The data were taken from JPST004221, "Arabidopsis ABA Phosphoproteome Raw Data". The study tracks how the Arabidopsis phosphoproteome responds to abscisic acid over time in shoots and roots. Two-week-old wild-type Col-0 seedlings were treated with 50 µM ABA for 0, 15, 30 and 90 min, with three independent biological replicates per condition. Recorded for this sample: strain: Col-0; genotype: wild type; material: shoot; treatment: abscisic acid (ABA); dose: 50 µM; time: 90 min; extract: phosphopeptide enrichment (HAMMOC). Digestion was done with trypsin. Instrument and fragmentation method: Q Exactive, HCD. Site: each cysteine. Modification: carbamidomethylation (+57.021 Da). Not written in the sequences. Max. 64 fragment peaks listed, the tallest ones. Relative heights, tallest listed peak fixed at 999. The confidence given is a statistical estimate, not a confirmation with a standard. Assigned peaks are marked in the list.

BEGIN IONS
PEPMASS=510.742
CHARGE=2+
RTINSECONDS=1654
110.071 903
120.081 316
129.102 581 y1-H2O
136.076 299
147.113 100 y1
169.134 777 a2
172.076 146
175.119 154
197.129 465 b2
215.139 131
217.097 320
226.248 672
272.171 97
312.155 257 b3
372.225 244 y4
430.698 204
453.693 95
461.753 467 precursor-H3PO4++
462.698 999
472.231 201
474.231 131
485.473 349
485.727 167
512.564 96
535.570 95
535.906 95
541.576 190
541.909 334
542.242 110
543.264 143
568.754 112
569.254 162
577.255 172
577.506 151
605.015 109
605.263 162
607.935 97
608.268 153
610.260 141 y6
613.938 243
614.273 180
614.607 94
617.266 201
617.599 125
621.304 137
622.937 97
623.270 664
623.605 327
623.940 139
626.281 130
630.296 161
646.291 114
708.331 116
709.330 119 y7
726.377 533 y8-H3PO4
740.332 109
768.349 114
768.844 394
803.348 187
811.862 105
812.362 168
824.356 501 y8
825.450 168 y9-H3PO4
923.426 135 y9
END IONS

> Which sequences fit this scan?
PVDVAS(+79.97)PAGK
Assignment confidence: 99%

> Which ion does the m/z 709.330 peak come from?
m/z 709.330 = y7; the last 7 residues (VASPAGK), charge 1+.

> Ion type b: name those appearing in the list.
b2 and b3.

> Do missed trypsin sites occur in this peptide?
None present.